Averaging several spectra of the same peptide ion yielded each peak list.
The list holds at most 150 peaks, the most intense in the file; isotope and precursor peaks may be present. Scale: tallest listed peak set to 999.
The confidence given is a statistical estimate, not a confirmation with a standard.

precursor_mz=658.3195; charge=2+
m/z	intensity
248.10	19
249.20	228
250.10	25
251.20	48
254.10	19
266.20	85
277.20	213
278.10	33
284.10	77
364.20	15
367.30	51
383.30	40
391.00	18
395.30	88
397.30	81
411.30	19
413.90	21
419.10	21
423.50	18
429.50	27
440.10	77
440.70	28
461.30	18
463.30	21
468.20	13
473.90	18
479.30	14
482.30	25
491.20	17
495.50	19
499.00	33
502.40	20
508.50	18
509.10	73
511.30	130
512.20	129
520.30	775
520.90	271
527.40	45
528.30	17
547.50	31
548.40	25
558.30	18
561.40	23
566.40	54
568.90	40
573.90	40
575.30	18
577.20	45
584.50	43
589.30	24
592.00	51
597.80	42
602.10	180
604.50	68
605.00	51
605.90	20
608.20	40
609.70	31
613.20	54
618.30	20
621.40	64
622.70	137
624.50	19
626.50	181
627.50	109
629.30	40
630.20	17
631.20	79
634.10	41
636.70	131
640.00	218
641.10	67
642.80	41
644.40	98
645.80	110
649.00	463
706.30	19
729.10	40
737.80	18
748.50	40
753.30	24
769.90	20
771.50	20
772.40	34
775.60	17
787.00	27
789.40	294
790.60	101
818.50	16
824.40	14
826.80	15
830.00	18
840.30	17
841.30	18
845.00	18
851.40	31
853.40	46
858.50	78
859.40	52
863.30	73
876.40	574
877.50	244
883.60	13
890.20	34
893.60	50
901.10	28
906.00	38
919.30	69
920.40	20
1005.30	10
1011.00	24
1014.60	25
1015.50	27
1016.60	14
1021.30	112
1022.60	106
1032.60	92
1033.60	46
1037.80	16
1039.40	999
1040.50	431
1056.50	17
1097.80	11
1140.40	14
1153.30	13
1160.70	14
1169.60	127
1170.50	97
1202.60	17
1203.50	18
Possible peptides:
- LYYSYNDIHK, secure
Modifications: none
Calculated monoisotopic mass: 1314.6245 Da
Matched intensity: 61%
Bond coverage: 8 of 9
Source protein: Hypoxanthine-guanine phosphoribosyltransferase (hpt1, O13917)
Taxon: Schizosaccharomyces pombe
Order taken from the database: N6-D7
Peak identities:
249.20: a2
266.20: y2-H2O
277.20: b2
284.10: y2
395.30: y6²⁺
397.30: y3
440.10: b3
509.10: b4-H2O
511.30: y8-H2O²⁺
520.30: y8²⁺
527.40: b4
528.30: b4 isotope
602.10: y9²⁺
626.50: y5
649.00: precursor-H2O²⁺
772.40: y6-NH3
789.40: y6
790.60: y6 isotope
858.50: y7-H2O
876.40: y7
877.50: y7 isotope
919.30: b7
920.40: b7 isotope
1014.60: b8-H2O
1015.50: b8-NH3
1016.60: b8-NH3 isotope
1022.60: y8-NH3
1032.60: b8
1033.60: b8 isotope
1039.40: y8
1040.50: y8 isotope
1169.60: b9
1170.50: b9 isotope

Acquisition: Source species: Schizosaccharomyces pombe. Frag. method: CID. Fragments were measured at unit resolution, so match them within 0.5 m/z.